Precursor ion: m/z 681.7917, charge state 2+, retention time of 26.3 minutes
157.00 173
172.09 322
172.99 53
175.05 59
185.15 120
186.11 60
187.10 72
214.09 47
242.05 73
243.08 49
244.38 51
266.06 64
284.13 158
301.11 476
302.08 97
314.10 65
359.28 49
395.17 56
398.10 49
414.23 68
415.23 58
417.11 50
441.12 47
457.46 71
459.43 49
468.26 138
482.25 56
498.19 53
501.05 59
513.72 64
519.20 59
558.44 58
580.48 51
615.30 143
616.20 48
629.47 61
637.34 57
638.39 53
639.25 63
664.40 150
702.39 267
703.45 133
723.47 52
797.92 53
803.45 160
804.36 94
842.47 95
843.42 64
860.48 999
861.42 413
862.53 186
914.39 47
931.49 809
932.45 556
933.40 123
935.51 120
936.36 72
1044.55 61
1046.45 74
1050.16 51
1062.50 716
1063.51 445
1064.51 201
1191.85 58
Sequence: NGEMAGTSGYGYR, 99%
PTMs: none; Molecular formula: C56H83N17O21S; Theoretical neutral mass: 1361.5670 Da; Mass error: +1.3 ppm; Intensity explained: 66%; Backbone bonds with an ion: 10 of 12; Residues whose order the peaks leave open: N1-G2, G11-Y12
Identified fragments:
mz,ion
172.09,b2+
175.05,y1+
284.13,b3-NH3+
301.11,b3+
395.17,y3+
414.23,b4-H2O+
558.44,y4+
615.30,y5+
616.20,y5+ iso1
702.39,y6+
703.45,y6+ iso1
803.45,y7+
804.36,y7+ iso1
842.47,y8-H2O+
860.48,y8+
861.42,y8+ iso1
914.39,y9-NH3+
931.49,y9+
932.45,y9+ iso1
1044.55,y10-H2O+
1062.50,y10+
1063.51,y10+ iso1

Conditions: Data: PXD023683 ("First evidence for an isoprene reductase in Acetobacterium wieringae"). Recorded for this sample: organism: enrichment culture (Acetobacterium wieringae and Comamonas sp.); material: cells; medium: H2/bicarbonate minimal medium; treatment: isoprene; time: 10 days. Enzyme: trypsin. Instrument: Orbitrap Fusion Lumos; fragmentation: HCD. Expect fragment mass errors of up to 0.5 m/z.